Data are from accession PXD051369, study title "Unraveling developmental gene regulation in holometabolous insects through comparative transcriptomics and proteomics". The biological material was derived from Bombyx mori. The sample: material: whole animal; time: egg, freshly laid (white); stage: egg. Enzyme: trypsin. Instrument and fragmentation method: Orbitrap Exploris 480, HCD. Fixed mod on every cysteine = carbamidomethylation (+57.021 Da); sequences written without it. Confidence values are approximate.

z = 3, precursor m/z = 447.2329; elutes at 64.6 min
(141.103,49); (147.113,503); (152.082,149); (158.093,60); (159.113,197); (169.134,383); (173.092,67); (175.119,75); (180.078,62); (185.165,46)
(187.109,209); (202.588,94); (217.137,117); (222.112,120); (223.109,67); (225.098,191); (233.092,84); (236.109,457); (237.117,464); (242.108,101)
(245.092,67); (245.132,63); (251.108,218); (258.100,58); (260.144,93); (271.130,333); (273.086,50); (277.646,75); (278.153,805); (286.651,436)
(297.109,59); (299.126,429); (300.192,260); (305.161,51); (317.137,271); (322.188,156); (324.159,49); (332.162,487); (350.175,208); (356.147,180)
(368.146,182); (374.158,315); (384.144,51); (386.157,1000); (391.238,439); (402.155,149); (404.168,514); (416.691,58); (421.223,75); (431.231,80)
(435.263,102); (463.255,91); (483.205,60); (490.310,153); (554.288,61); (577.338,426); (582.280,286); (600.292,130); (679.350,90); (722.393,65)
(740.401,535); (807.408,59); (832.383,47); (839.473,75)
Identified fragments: 147.11 y1; 278.15 y2; 391.24 y3; 490.31 y4; 577.34 y5; 740.40 y6; 839.47 y7; 180.08 b1; 317.14 b2; 404.17 b3; 202.59 b3²⁺; 600.29 b5; 260.14 y2-H2O; 722.39 y6-H2O; 299.13 b2-H2O; 386.16 b3-H2O; 483.21 b4-H2O; 242.11 b4-H2O²⁺; 582.28 b5-H2O; 832.38 b7-H2O; 416.69 b7-H2O²⁺; 152.08 a1; 159.11 internal SV-CO; 187.11 internal SV; 217.14 internal IM-CO; 225.10 internal HS; 245.13 internal IM; 300.19 internal SVI; 421.22 internal HSPV; 431.23 internal SVIM; 463.26 internal YSVI
Putative peptide: (ac)-HHSPVYSVIMK, 90%
PTMs: acetylation on the N-terminus
Formula: C61H94N16O16S
Calculated monoisotopic mass: 1338.6754 Da
Precursor error: +1.1 ppm
Share of listed intensity explained: 59%
Cleavages seen: 10 of 10
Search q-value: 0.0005
Species: Bombyx mori
Measured neutral mass: 1338.677 Da
Order not fixed by the main ion series: none